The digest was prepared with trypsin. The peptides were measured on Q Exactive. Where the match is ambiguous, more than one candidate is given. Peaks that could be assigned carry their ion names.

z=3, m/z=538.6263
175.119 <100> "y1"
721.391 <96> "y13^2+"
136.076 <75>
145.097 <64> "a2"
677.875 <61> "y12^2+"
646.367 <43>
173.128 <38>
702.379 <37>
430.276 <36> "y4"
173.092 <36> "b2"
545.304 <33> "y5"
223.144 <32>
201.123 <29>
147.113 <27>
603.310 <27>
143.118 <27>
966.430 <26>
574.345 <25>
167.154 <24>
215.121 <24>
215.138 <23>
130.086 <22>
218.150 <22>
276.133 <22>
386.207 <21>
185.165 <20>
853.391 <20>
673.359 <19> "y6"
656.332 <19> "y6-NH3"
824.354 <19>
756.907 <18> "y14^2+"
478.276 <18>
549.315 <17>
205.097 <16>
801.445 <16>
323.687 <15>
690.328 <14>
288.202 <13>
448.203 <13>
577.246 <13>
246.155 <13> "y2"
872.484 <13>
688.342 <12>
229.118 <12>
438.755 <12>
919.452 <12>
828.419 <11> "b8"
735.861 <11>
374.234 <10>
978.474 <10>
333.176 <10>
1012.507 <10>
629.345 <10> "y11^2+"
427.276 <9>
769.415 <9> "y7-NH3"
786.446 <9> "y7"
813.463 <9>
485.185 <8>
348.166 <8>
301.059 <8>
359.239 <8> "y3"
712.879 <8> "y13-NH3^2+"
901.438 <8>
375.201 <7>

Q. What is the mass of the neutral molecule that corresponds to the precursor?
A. 1612.857 Da, found by subtracting 1.00728 from the m/z and multiplying the difference by 3.

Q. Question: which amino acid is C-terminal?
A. Arginine (R)

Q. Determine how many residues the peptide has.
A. Residues: 15.

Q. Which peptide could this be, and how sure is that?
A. TASPTRDVLQDALAR
Probability correct: 99%
Not ruled out: none found

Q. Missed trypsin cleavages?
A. 1; cleavage was missed after R6.

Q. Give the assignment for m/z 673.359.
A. The identity of the m/z 673.359 peak is y6: the last 6 residues (QDALAR), charge 1+.

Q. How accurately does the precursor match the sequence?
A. Theory gives m/z 538.6250; the error is then +2.3 ppm.